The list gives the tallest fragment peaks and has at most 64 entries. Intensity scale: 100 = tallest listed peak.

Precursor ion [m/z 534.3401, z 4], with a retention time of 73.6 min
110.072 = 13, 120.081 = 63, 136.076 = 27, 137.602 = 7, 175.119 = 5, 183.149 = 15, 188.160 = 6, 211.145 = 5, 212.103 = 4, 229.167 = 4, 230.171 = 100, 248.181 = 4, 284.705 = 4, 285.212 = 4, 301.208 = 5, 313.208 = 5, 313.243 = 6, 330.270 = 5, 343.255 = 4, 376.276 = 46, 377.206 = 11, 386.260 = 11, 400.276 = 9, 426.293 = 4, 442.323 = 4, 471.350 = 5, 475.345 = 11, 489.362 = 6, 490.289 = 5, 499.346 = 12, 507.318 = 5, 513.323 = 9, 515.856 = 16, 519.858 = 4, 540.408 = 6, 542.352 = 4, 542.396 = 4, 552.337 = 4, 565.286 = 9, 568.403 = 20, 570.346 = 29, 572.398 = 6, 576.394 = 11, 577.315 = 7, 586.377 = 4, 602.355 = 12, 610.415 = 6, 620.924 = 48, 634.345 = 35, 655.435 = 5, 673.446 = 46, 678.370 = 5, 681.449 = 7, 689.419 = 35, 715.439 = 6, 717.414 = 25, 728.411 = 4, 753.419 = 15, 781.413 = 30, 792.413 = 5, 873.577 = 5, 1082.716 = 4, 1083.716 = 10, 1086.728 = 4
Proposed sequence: (+229.16)-M(+15.99)LSGFIPLK(+229.16)PTVK(+229.16) (near certain, 99%)
Modified residues: a TMT 6/10/11-plex tag on the N-terminus, oxidation on M1, a TMT 6/10/11-plex tag on K9 and a TMT 6/10/11-plex tag on K13; Elemental formula: C92[13C]12H175N18[15N]3O23S; Precursor mass error: +5.1 ppm; Cleavages seen: 11 of 12; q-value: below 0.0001; Measured neutral mass: 2133.331 Da; Order not fixed by the main ion series: S3-G4
Fragment ions: 230.171 cleaved tag, 120.081 imm. F, 620.924 y7^2+, 376.276 y1, 673.446 y4, 634.345 b4, 781.413 b5, 570.346 b4-64, 717.414 b5-64, 568.403 internal PLK(+229.16), 515.856 y5^2+, 753.419 a5, 475.345 y2, 576.394 y3, 377.206 b1, 513.323 b3-64, 572.398 y6^2+, 655.435 y4-18, 490.289 b2, 426.293 b2-64

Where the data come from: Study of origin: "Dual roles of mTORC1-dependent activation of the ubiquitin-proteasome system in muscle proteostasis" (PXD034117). The analysed material came from Mus musculus. Sample details: material: skeletal muscle. The enzyme used for digestion was trypsin. Which instrument? Q Exactive HF.